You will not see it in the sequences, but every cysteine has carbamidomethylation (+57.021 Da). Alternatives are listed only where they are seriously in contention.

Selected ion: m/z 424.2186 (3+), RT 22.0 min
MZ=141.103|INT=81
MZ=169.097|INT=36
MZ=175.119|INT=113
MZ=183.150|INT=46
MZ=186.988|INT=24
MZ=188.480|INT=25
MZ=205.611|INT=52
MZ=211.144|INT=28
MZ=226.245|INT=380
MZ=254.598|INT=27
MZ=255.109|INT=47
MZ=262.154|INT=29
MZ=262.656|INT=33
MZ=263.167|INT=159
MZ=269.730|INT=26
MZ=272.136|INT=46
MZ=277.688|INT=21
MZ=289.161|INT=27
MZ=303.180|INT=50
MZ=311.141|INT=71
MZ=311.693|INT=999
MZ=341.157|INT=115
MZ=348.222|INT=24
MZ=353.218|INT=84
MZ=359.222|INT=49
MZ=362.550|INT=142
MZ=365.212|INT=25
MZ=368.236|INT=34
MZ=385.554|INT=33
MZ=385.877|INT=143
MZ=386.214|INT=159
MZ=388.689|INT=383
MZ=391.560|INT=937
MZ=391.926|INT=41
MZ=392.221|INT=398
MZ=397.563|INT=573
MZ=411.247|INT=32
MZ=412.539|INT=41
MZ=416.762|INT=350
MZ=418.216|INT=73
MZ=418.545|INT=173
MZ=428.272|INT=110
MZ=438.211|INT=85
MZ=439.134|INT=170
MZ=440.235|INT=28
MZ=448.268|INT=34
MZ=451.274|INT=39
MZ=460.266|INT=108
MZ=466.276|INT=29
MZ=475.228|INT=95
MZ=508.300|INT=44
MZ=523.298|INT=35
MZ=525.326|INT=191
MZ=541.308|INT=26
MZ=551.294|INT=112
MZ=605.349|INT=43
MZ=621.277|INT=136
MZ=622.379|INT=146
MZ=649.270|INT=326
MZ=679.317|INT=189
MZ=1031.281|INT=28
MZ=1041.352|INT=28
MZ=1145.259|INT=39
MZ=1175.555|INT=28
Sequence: DRS[Phospho]PLPPPRR - high
Modifications: phosphorylation on S3
Molecular formula: C51H88N19O17P
Error: -0.3 ppm
Explained intensity: 60%
Precursor neutral mass: 1269.634 Da
Explained peaks:
175.12	y1
183.15	internal PL-CO
211.14	internal PL
255.11	b2-NH3
263.17	y4(2+)
272.14	b2
303.18	y5-NH3(2+)
311.69	y5(2+)
341.16	b3-H3PO4
368.24	y6(2+)
385.88	y9(3+)
386.21	y9(3+) 13C
391.56	parent-H3PO4(3+)
411.25	y3-NH3
416.76	y7(2+)
418.22	parent-H2O(3+)
418.55	parent-NH3(3+)
428.27	y3
438.21	b4-H3PO4
439.13	b3
448.27	internal PPPR
451.27	y8-H3PO4(2+)
508.30	y4-NH3
525.33	y4
551.29	b5-H3PO4
605.35	y5-NH3
621.28	a5
622.38	y5
649.27	b5

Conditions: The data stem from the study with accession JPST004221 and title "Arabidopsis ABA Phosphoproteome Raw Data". The sample derives from Arabidopsis thaliana. Experimental condition: strain: Col-0; genotype: wild type; material: shoot; treatment: abscisic acid (ABA); dose: 50 µM; time: 90 min; extract: phosphopeptide enrichment (HAMMOC). Digestion was done with trypsin. The instrument in this experiment was Q Exactive; ions were fragmented by HCD.